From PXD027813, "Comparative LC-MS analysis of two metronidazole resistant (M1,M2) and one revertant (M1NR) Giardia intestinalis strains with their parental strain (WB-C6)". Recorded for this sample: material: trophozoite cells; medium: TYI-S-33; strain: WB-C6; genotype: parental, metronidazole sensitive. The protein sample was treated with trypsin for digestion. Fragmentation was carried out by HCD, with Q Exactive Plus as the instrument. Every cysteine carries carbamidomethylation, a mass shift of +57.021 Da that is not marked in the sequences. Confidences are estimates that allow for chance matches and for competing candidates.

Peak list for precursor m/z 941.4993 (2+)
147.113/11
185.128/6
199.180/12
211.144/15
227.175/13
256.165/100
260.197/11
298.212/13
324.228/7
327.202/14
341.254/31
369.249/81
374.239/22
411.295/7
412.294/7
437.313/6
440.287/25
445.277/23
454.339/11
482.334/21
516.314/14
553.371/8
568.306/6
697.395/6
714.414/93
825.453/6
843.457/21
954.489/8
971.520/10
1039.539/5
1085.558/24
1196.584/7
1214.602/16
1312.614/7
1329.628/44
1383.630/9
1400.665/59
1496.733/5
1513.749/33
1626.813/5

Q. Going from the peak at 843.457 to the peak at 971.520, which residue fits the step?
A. The peaks are 128.063 apart, matching glutamine (Q) with residue mass 128.059.

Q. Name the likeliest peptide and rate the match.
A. AAIILADENQEPTAANLK [99%]

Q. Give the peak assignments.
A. 147.113 [y1]; 185.128 [int AI]; 199.180 [int II-28]; 227.175 [int II]; 256.165 [b3]; 260.197 [y2]; 298.212 [int AII]; 341.254 [a4]; 369.249 [b4]; 374.239 [y3]; 411.295 [int AIIL]; 445.277 [y4]; 454.339 [a5]; 482.334 [b5]; 516.314 [y5]; 553.371 [b6]; 568.306 [int PTAANL]; 714.414 [y7]; 825.453 [y8-18]; 843.457 [y8]; 954.489 [y9-17]; 971.520 [y9]; 1039.539 [b10]; 1085.558 [y10]; 1196.584 [y11-18]; 1214.602 [y11]; 1329.628 [y12]; 1383.630 [y13-17]; 1400.665 [y13]; 1496.733 [y14-17]; 1513.749 [y14]

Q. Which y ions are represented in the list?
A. y1, y2, y3, y4, y5, y7, y8, y9, y10, y11, y12, y13 and y14.

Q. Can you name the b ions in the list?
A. b3, b4, b5, b6 and b10.

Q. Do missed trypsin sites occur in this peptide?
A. It has none.